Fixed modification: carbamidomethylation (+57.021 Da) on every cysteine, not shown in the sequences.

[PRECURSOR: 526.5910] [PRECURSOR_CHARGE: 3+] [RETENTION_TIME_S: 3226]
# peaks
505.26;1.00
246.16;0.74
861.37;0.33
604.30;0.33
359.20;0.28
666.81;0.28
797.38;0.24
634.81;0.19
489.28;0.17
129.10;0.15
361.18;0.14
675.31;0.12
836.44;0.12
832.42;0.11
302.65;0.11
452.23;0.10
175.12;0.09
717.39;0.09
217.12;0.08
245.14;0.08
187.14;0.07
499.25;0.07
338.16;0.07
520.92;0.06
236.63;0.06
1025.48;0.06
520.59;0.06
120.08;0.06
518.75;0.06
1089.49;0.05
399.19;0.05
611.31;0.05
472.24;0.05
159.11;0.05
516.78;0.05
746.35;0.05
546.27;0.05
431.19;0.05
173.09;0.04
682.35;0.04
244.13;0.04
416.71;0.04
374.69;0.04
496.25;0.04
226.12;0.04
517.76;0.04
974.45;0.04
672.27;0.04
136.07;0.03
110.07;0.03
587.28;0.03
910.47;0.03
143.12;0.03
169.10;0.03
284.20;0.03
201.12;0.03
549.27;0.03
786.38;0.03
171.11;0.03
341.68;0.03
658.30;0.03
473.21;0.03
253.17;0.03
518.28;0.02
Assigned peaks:
175.12	y1
236.63	y4-NH3^2+
244.13	internal DK
245.14	y4^2+
246.16	y2
253.17	b2-NH3
302.65	y5^2+
338.16	b5^2+
359.20	y6^2+
361.18	y3
416.71	y7^2+
431.19	b7^2+
452.23	y8^2+
472.24	internal DLDK
489.28	y4
505.26	precursor-CH4SO^3+
520.59	precursor-H2O^3+
520.92	precursor-NH3^3+
546.27	b4
587.28	y5-NH3
604.30	y5
611.31	b5-CH4SO
658.30	b11-NH3^2+
666.81	b11^2+
675.31	b5
682.35	b6-CH4SO
717.39	y6
746.35	b6
797.38	b7-CH4SO
832.42	y7
861.37	b7
910.47	b8-CH4SO
974.45	b8
1025.48	b9-CH4SO
1089.49	b9
Interpretation: LREM[Oxidation]EADLDKDAR - 0.99
Mods: oxidation on M4
Calculated mass: 1576.7515 Da
Precursor error: -0.2 ppm
Bond coverage: 9 of 12
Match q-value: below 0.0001
Order not shown by the fragments: L1-M4

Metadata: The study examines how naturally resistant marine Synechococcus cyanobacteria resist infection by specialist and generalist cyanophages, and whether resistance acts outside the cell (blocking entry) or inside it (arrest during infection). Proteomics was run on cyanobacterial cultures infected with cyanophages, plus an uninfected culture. Sample conditions: organism: Synechococcus; treatment: cyanophage infection. Digested with trypsin. Run on Q Exactive, fragmented with HCD.